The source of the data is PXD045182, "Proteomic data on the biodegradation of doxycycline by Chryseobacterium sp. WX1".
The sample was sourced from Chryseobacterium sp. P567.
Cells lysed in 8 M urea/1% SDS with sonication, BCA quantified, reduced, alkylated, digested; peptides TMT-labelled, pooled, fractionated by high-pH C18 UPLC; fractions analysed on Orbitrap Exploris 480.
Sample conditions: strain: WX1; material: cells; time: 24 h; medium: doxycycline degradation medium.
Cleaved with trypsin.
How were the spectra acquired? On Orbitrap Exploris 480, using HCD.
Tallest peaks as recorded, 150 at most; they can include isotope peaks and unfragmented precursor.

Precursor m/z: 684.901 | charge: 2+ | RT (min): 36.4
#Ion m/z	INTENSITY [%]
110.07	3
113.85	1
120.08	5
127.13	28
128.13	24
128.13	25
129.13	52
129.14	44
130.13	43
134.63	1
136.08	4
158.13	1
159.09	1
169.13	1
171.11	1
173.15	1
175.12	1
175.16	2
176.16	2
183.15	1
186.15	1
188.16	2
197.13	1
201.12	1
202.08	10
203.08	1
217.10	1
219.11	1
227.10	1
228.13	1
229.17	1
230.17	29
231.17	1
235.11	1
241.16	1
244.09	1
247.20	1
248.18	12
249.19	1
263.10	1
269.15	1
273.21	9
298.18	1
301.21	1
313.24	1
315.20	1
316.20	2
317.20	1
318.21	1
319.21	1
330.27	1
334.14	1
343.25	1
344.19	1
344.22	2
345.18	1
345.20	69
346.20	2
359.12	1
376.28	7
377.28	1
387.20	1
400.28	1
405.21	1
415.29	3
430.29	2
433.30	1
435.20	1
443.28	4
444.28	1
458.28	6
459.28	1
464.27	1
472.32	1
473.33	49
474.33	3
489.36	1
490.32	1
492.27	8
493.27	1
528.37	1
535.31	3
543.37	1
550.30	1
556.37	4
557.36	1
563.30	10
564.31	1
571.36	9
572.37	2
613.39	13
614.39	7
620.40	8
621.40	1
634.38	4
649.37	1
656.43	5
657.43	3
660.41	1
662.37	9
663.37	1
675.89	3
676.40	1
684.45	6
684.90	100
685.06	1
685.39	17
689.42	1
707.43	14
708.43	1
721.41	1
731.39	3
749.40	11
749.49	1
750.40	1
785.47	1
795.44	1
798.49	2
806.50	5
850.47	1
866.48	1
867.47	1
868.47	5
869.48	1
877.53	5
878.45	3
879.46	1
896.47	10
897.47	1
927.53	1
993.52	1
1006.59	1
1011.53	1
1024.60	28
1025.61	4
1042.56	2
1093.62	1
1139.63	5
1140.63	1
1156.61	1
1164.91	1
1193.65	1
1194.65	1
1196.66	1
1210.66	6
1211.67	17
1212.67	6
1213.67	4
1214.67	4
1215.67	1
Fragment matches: {"376.28": "y1+", "473.33": "y2+", "620.40": "y3+", "707.43": "y4+", "806.50": "y5+", "877.53": "y6+", "1024.60": "y7+", "345.20": "b1+", "492.27": "b2+", "563.30": "b3+", "662.37": "b4+", "749.40": "b5+", "896.47": "b6+", "993.52": "b7+", "689.42": "y4-H2O+", "1006.59": "y7-H2O+", "731.39": "b5-H2O+", "878.45": "b6-H2O+", "464.27": "a2+", "535.31": "a3+", "634.38": "a4+", "721.41": "a5+", "868.47": "a6+", "675.89": "p-H2O++", "684.90": "p++", "171.11": "int AV", "217.10": "int SF-H2O", "219.11": "int FA", "235.11": "int SF", "405.21": "int FAVS", "120.08": "Imm-F", "230.17": "intact tag", "127.13": "tag reporter", "128.13": "tag reporter", "128.13": "tag reporter", "129.13": "tag reporter", "129.14": "tag reporter", "130.13": "tag reporter", "231.17": "intact tag M+1", "346.20": "b1+ M+1", "377.28": "y1+ M+1", "474.33": "y2+ M+1", "493.27": "b2+ M+1", "564.31": "b3+ M+1", "621.40": "y3+ M+1", "663.37": "b4+ M+1", "676.40": "p-H2O++ M+1", "685.39": "p++ M+1", "708.43": "y4+ M+1", "750.40": "b5+ M+1", "869.48": "a6+ M+1", "879.46": "b6-H2O+ M+1", "897.47": "b6+ M+1", "1025.61": "y7+ M+1"}
Peptide: (tmt)-N(deam)FAVSFPK(tmt) (confidence 0.99)
Modifications: a TMT 6/10/11-plex tag on the N-terminus, deamidation on N1 and a TMT 6/10/11-plex tag on K8; Theoretical neutral mass: 1367.7855 Da; Backbone bonds with an ion: 7 of 7; Protein match: Outer membrane protein assembly factor BamD (bamD, A0A411DPC5); Observed mass: 1367.787 Da